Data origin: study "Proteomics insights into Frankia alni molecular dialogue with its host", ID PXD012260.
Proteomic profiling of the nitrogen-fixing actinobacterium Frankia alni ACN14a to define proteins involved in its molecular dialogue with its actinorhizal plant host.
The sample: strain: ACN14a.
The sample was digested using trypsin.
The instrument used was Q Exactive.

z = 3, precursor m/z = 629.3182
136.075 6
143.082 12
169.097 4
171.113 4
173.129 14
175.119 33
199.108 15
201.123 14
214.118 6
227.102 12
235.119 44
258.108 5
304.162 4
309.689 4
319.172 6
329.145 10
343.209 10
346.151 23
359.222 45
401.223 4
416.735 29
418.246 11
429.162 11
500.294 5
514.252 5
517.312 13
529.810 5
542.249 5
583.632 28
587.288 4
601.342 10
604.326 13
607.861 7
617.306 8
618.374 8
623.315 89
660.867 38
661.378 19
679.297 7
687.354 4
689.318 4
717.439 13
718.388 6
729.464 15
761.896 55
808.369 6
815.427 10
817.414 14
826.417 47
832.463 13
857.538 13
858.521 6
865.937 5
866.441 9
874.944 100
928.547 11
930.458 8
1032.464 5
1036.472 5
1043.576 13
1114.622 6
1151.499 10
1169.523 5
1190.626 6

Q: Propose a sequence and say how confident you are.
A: HPESDIFLDDVTVSRR (confidence 99%)

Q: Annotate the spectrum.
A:
* 874.94 = y15(2+)
* 623.32 = p-H2O(3+)
* 761.90 = y13(2+)
* 826.42 = y14(2+)
* 359.22 = y6(2+)
* 235.12 = b2
* 660.87 = y11(2+)
* 175.12 = y1
* 416.74 = y7(2+)
* 583.63 = y15(3+)
* 346.15 = b3-H2O
* 199.11 = internal PE-CO
* 201.12 = internal VT
* 817.41 = y14-H2O(2+)
* 173.13 = internal VT-CO
* 832.46 = y7
* 717.44 = y6
* 604.33 = y10(2+)
* 227.10 = internal PE
* 429.16 = internal PESD
* 1151.50 = b10-H2O
* 343.21 = internal VSR
* 601.34 = y5-NH3
* 866.44 = y15-H2O(2+) isotope
* 930.46 = y8-NH3
* 618.37 = y5
* 808.37 = b7-H2O
* 718.39 = y12(2+)
* 1190.63 = y10-NH3
* 1036.47 = b9-H2O
* 500.29 = y4-NH3
* 542.25 = internal PESDI
* 865.94 = y15-H2O(2+)
* 309.69 = y5(2+)
* 689.32 = internal PESDIF
* 401.22 = y3-NH3